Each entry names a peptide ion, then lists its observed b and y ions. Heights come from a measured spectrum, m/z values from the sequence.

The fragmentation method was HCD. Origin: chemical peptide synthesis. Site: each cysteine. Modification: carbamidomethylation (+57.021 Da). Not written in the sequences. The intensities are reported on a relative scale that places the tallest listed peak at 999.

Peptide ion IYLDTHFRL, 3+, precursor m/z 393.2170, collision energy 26
(277.155,220) = b(2);
(286.669,180) = y(4) 2+;
(288.203,60) = y(2);
(337.193,470) = y(5) 2+;
(394.706,500) = y(6) 2+;
(435.271,340) = y(3);
(451.248,899) = y(7) 2+;
(523.775,90) = b(8) 2+;
(532.780,939) = y(8) 2+;
(572.330,280) = y(4);
(673.378,380) = y(5);
(788.405,999) = y(6);
(901.489,140) = y(7)

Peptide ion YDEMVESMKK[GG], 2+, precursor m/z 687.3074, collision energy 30
(261.156,240) = y(1);
(279.098,769) = b(2);
(389.251,350) = y(2);
(408.140,999) = b(3);
(520.291,190) = y(3);
(539.181,240) = b(4);
(548.262,30) = y(8) 2+;
(607.323,529) = y(4);
(638.249,60) = b(5);
(736.366,989) = y(5);
(835.434,799) = y(6);
(966.475,430) = y(7);
(1095.517,240) = y(8);
(1210.544,130) = y(9)

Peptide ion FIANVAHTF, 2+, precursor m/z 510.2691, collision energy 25
(166.086,20) = y(1);
(261.160,370) = b(2);
(267.134,30) = y(2);
(332.197,60) = b(3);
(404.193,110) = y(3);
(427.730,10) = b(8) 2+;
(436.735,30) = y(8) 2+;
(446.240,20) = b(4);
(475.230,120) = y(4);
(545.308,20) = b(5);
(574.298,60) = y(5);
(688.341,150) = y(6);
(753.404,10) = b(7);
(759.378,999) = y(7);
(854.452,10) = b(8);
(872.462,60) = y(8)

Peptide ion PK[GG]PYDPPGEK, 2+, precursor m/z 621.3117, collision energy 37
(147.113,40) = y(1);
(276.155,20) = y(2);
(333.177,70) = y(3);
(340.198,280) = b(2);
(430.230,300) = y(4);
(527.282,999) = y(5);
(600.314,20) = b(4);
(642.309,20) = y(6);
(715.341,150) = b(5);
(812.394,10) = b(6);
(902.425,120) = y(8)

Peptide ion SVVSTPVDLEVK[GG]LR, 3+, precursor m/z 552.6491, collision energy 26
(175.119,70) = y(1);
(187.108,509) = b(2);
(286.176,80) = b(3);
(288.203,60) = y(2);
(315.208,30) = y(4) 2+;
(373.208,30) = b(4);
(530.341,140) = y(3);
(591.846,999) = y(9) 2+;
(642.370,290) = y(10) 2+;
(685.886,220) = y(11) 2+;
(735.420,440) = y(12) 2+;
(758.452,190) = y(5);
(785.404,40) = b(8);
(871.536,110) = y(6);
(986.563,170) = y(7);
(1085.631,40) = y(8);
(1182.684,140) = y(9)

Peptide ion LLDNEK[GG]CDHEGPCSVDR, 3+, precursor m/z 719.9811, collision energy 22
(175.119,30) = y(1);
(227.175,170) = b(2);
(342.202,60) = b(3);
(456.245,20) = b(4);
(528.730,40) = y(9) 2+;
(585.288,20) = b(5);
(586.243,20) = y(10) 2+;
(620.275,30) = b(9) 2+;
(666.259,110) = y(11) 2+;
(684.796,70) = b(10) 2+;
(713.307,40) = b(11) 2+;
(733.330,40) = y(6);
(787.328,160) = y(12) 2+;
(790.351,80) = y(7);
(827.426,30) = b(6);
(851.849,80) = y(13) 2+;
(908.870,230) = y(14) 2+;
(919.394,30) = y(8);
(966.384,999) = y(15) 2+;
(992.412,50) = b(16) 2+;
(1022.926,110) = y(16) 2+

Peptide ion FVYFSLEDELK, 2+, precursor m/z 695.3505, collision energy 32
(147.113,80) = y(1);
(247.144,769) = b(2);
(260.197,100) = y(2);
(389.239,100) = y(3);
(410.207,160) = b(3);
(504.266,220) = y(4);
(572.282,20) = y(9) 2+;
(633.309,200) = y(5);
(746.393,210) = y(6);
(833.425,879) = y(7);
(980.494,669) = y(8);
(1143.557,999) = y(9);
(1242.625,60) = y(10)